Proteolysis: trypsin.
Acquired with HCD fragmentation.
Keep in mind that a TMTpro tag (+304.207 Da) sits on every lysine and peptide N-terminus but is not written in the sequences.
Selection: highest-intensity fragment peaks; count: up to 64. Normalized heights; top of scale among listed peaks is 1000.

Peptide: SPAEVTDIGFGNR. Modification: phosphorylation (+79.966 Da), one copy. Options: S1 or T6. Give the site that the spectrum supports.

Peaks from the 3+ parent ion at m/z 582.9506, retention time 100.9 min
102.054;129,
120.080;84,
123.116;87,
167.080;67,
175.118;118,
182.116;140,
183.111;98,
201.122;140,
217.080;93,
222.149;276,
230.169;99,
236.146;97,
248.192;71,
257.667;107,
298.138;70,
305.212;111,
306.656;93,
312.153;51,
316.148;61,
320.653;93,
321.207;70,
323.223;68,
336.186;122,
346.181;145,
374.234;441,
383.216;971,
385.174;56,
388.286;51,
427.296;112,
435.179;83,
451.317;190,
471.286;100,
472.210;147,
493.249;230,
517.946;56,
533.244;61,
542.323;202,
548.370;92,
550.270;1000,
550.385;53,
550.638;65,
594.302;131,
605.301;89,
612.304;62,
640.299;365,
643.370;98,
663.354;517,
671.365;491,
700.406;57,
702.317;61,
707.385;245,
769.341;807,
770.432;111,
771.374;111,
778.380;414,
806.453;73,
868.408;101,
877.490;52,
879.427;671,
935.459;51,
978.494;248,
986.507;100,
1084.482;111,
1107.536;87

The modification is on S1: S[Phospho]PAEVTDIGFGNR. For b3 at 640.299, b4 at 769.341 and y8 at 879.427, S1 gives a match and placement on T6 gives none.

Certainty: 99%
Fragment annotation: 175.12 (y1 +R); 346.18 (y3 +GN); 493.25 (y4 +F); 550.27 (y5 +G); 663.35 (y6 +I); 778.38 (y7 +D); 879.43 (y8 +T); 978.49 (y9 +V); 1107.54 (y10 +E); 472.21 (b1 +S[Phospho]); 640.30 (b3 +PA); 769.34 (b4 +E); 868.41 (b5 +V); 1084.48 (b7 +TD); 533.24 (y5-NH3); 471.29 (b2-H3PO4); 542.32 (b3-H3PO4); 671.37 (b4-H3PO4); 770.43 (b5-H3PO4); 986.51 (b7-H3PO4); 612.30 (a3); 183.11 (internal VT-H2O); 201.12 (internal VT); 217.08 (internal TD); 298.14 (internal PAE); 316.15 (internal VTD); 102.05 (Imm-E); 120.08 (Imm-F); 305.21 (intact tag)